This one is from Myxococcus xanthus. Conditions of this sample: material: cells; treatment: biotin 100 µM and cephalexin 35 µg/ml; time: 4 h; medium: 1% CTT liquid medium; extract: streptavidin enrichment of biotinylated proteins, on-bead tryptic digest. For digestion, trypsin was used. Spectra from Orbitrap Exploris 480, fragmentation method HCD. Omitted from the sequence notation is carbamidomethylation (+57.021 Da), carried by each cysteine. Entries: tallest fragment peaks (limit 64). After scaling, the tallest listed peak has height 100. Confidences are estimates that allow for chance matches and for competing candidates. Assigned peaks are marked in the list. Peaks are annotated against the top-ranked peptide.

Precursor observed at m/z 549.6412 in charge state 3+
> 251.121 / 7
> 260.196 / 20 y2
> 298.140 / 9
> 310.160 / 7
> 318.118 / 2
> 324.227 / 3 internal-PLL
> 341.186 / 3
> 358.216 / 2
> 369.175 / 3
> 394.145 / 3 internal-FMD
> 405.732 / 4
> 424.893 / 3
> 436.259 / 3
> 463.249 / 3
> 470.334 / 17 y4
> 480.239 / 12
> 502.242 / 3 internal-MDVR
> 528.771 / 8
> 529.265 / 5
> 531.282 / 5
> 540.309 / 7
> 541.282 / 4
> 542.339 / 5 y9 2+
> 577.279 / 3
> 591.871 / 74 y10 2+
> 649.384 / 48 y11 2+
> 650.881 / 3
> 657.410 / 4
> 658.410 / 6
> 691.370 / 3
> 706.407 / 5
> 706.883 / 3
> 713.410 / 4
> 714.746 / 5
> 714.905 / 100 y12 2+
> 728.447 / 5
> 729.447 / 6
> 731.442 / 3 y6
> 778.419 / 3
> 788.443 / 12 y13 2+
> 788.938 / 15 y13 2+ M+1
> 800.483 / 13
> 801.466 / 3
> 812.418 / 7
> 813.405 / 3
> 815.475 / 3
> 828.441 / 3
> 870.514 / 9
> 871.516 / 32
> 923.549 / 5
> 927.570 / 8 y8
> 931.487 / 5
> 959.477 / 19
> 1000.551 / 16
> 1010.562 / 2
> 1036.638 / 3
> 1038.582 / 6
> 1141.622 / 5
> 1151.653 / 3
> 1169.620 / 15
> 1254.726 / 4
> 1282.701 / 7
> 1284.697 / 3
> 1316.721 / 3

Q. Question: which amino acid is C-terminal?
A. Residue: lysine (K).

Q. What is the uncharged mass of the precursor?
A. 1645.902 Da, where the mass equals 3 times (m/z − 1.00728).

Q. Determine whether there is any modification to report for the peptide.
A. Negative.

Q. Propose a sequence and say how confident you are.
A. AFMDVRPVNFPLLK (very strong, 99%)

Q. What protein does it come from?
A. Uncharacterized protein (BHS09_10815, A0AAE6FY71), residues 198 to 211 (shared; other genes: 1).

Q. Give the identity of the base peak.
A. Ion: y12 2+. m/z: 714.905. Corresponds to the last 12 residues (MDVRPVNFPLLK), charge 2+.

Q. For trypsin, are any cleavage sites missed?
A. No missed cleavages.